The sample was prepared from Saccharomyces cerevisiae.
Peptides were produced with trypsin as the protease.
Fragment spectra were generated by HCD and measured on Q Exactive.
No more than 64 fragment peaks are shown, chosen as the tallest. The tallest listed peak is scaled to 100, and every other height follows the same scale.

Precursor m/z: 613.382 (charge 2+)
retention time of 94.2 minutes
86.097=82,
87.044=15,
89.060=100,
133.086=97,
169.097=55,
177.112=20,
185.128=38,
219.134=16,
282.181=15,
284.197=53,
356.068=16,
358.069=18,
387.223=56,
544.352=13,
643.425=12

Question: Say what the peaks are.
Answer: 219.134 (y2 +LS), 387.223 (y4 +PA), 185.128 (b2 +AL), 284.197 (b3 +V), 544.352 (b5 +LF), 643.425 (b6 +V), 169.097 (internal PA), 282.181 (internal PAL), 86.097 (imm(L/I))

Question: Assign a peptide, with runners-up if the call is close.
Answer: ALVLFVPVPALS
Assignment confidence: 0.99
Alternative assignments: none

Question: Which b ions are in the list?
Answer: b2, b3, b5 and b6.

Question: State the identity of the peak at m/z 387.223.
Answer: mz=387.223; ion=y4; description=the last 4 residues (PALS), charge 1+